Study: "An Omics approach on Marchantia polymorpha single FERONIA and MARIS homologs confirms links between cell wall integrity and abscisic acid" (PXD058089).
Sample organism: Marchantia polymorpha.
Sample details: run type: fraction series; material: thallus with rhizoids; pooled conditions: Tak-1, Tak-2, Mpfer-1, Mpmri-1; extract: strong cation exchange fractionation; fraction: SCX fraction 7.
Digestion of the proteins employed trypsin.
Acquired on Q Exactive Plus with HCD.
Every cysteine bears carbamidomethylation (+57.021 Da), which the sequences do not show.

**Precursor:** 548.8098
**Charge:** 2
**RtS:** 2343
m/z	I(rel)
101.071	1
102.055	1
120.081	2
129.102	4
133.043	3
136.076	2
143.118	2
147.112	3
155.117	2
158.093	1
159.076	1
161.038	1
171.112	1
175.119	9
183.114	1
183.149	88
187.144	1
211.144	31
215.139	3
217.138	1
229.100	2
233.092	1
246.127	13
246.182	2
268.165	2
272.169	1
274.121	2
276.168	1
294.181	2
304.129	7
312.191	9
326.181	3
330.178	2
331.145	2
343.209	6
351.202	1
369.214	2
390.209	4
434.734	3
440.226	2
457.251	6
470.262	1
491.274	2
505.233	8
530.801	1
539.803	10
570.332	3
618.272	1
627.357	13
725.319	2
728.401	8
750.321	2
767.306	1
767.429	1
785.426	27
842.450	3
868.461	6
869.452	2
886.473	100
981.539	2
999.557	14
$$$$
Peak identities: 143.118 (GI-CO internal), 158.093 (y(1)-NH3), 159.076 (TG internal), 171.112 (GI internal), 175.119 (y(1)), 183.149 (a(2)), 187.144 (IT-CO internal), 211.144 (b(2)), 215.139 (IT internal), 294.181 (b(3)-H2O), 312.191 (b(3)), 326.181 (y(3)-NH3), 343.209 (y(3)), 351.202 (b(4)-H2O), 369.214 (b(4)), 434.734 (y(9)-H2O++), 440.226 (y(4)-NH3), 457.251 (y(4)), 470.262 (b(5)), 491.274 (y(10)-H2O++), 539.803 (precursor-H2O++), 570.332 (y(5)), 627.357 (y(6)), 728.401 (y(7)), 785.426 (y(8)), 868.461 (y(9)-H2O), 869.452 (y(9)-NH3), 886.473 (y(9)), 981.539 (y(10)-H2O), 999.557 (y(10))
Ranked matches:
1. PITGTGINPAR: near certain, 99%
PTMs: none
Molecular formula: C47H81N15O15
Mass error: +1.3 ppm
Share of listed intensity explained: 82%
Measured neutral mass: 1095.605 Da
Termini: one end was not made by the enzyme